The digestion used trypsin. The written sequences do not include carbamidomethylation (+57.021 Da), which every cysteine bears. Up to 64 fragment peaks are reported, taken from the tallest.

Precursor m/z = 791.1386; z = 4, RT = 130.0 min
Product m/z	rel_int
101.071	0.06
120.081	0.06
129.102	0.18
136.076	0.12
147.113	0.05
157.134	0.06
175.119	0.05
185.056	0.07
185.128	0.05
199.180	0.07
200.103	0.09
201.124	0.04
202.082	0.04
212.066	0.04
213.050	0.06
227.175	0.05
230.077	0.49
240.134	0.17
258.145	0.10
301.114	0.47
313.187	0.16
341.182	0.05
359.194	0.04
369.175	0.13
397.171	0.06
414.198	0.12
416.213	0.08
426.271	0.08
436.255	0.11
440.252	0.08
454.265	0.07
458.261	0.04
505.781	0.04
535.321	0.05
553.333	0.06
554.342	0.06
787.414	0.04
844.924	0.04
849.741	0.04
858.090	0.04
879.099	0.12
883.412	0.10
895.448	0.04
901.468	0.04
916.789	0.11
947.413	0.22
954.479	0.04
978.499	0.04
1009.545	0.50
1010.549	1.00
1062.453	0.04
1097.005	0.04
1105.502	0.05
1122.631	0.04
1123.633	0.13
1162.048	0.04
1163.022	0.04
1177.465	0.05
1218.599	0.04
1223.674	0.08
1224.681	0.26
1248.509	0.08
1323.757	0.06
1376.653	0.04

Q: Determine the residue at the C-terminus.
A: K = lysine.

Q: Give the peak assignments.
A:
147.113 y1
359.194 y3
416.213 y4
947.413 y9
1062.453 y10
1177.465 y11
1248.509 y12
1105.502 y20++
1162.048 y21++
1218.599 y22++
879.099 y24+++
916.789 y25+++
954.479 y26+++
230.077 b2
301.114 b3
414.198 b4
129.102 y1-H2O
341.182 y3-H2O
883.412 y9-CH4SO
1097.005 y20-NH3++
212.066 b2-H2O
213.050 b2-NH3
397.171 b4-NH3
202.082 a2
313.187 internal-LAQ
426.271 internal-LLAQ
101.071 imm(Q)
136.076 imm(Y)

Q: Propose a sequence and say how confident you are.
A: DNALLAQLIQDKLDAYKADDPTM[Oxidation]GEGPDK
Assignment confidence: 99%

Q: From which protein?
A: Syntaxin-binding protein 1 (Stxbp1, O08599), residues 197 to 225.

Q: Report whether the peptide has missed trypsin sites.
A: 2 left uncut: after K12 and K17.

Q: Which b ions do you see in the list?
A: b2, b3 and b4.

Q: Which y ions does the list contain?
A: y1, y3, y4, y9, y10, y11, y12, y20, y21, y22, y24, y25 and y26.